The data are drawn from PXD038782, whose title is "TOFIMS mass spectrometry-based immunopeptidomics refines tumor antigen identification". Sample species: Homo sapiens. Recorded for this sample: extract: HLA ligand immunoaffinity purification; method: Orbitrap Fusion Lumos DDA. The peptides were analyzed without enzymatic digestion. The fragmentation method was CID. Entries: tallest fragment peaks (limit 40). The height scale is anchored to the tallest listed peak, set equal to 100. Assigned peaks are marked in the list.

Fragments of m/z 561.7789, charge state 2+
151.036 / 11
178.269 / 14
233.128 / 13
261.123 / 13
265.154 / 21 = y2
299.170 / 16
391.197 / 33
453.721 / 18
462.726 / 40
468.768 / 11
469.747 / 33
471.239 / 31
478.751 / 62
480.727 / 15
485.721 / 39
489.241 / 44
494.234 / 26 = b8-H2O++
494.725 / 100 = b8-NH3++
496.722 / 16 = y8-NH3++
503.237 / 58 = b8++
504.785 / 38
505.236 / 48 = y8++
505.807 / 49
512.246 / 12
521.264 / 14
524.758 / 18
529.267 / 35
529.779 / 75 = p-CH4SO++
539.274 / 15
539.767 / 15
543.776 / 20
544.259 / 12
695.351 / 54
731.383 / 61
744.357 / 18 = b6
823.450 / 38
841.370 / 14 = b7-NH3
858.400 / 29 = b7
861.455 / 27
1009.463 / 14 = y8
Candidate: LPKEM(ox)ENFV
Certainty: 0.99
Mods: oxidation on M5; Molecular formula: C50H79N11O16S; Cleavages seen: 4 of 8; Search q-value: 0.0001; Protein match: UDP-glucuronosyltransferase 2A3 (UGT2A3, Q6UWM9); Residues: 286-294; Taxon: Homo sapiens